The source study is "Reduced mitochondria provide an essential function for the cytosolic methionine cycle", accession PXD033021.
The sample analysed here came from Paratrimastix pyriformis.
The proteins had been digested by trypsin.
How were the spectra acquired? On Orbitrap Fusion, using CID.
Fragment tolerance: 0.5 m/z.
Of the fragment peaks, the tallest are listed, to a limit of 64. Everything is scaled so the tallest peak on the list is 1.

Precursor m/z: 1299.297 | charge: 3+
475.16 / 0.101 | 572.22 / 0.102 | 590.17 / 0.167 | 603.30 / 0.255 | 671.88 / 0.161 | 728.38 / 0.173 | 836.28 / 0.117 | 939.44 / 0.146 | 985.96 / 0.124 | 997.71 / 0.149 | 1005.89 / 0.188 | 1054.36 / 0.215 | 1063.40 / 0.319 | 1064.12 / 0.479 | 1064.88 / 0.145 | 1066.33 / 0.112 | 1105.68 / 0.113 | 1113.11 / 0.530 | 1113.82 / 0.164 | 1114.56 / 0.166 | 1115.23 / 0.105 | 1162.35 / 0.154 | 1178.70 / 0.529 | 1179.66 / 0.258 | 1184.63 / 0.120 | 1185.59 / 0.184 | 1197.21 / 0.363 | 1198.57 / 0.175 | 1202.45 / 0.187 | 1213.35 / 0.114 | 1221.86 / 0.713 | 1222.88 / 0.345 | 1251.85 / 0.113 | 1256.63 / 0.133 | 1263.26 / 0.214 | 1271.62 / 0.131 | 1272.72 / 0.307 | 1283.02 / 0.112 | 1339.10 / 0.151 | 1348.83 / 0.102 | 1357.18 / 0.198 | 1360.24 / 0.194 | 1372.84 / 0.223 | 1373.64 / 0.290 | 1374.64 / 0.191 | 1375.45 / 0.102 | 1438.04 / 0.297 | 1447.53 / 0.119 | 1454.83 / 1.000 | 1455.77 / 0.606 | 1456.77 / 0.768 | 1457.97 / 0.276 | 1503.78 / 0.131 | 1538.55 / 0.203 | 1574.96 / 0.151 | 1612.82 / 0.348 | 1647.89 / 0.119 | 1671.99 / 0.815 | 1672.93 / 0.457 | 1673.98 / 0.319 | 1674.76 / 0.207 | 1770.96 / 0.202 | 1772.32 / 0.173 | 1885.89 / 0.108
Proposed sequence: [+229.1629]-RADSFQEDLYPETNDDVPAMTSAEYFAGAVK[+229.1629] (99%)
Mods: a TMT 6/10/11-plex tag on the N-terminus and a TMT 6/10/11-plex tag on K31
Chemical formula: C166[13C]8H261N39[15N]2O58S
Matched intensity: 48%
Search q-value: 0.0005
Taxon: Paratrimastix pyriformis
Neutral mass: 3894.869 Da
Interpreted peaks: b8++ (590.17), b16++ (1063.40), b17++ (1113.11), y8 (1113.82), b8 (1178.70), b8 isotope (1179.66), y9 (1184.63), b19++ (1197.21), y21++ (1221.86), y11 (1372.84), b10 (1454.83), b10 isotope (1455.77), b24++ (1456.77), y12 (1503.78), b25++ (1538.55), y13 (1574.96), y14 (1671.99), y14 isotope (1672.93), y15 (1770.96)